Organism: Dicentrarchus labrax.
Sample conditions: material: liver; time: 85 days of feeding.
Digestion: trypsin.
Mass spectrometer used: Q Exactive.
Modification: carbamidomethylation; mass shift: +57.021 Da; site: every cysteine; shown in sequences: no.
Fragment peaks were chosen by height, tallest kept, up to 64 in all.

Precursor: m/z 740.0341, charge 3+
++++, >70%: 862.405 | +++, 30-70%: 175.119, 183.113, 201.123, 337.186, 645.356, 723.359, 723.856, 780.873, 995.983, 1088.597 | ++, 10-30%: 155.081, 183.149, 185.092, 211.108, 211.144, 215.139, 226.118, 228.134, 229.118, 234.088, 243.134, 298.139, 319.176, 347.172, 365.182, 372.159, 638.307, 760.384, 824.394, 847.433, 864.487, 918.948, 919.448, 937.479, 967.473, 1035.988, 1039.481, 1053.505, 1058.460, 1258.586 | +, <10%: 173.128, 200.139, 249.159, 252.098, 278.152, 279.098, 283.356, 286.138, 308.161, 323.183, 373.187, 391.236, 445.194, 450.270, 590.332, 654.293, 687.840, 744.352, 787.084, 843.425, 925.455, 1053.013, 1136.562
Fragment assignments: 862.405 = y14^2+ | 780.873 = y13^2+ | 995.983 = y17^2+ | 723.856 = y12^2+ 13C | 183.113 = internal SI-H2O | 201.123 = internal SI | 645.356 = y4 | 175.119 = y1 | 723.359 = y12^2+ | 919.448 = y15^2+ 13C | 183.149 = internal PL-CO | 967.473 = y16^2+ | 228.134 = b2 | 155.081 = internal GP | 760.384 = y5 | 365.182 = b4-NH3 | 211.108 = b2-NH3 | 918.948 = y15^2+ | 211.144 = internal PL | 1058.460 = y8-NH3 | 638.307 = y10^2+ | 1258.586 = y10-NH3 | 286.138 = internal DAV | 687.840 = y11^2+ | 279.098 = internal YD | 1053.013 = y18^2+ | 323.183 = y4^2+ | 200.139 = a2 | 173.128 = internal SI-CO
Candidate: LNGPLYDAVSIAEDDQWRR
Match probability: 0.99
Modified residues: none
Elemental formula: C97H148N28O32
Monoisotopic mass: 2217.0814 Da
Precursor mass error: -0.4 ppm
Precursor neutral mass: 2217.080 Da